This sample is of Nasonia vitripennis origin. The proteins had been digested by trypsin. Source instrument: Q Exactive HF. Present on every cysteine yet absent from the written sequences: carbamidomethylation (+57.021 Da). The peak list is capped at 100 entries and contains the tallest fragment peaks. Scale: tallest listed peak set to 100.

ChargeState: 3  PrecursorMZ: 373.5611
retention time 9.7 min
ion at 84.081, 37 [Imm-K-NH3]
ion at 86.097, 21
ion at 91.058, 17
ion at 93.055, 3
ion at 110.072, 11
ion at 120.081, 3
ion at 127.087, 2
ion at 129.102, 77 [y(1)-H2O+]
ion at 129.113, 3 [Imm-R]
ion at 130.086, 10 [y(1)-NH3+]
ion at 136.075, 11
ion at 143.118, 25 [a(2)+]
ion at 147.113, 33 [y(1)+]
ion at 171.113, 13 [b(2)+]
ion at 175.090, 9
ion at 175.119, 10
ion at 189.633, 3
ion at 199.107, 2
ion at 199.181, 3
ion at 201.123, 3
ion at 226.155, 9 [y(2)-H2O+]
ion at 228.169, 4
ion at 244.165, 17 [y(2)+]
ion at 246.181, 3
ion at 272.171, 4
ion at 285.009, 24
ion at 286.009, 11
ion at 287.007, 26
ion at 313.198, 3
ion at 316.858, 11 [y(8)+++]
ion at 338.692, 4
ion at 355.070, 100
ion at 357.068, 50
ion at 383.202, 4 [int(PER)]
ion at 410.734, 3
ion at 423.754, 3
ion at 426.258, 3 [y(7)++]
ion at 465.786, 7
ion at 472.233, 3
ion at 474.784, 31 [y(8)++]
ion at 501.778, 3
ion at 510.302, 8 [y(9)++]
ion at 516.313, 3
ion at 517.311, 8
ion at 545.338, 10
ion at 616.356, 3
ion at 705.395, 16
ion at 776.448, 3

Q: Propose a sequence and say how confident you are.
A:
* VAPERPPKPK (confidence 99%)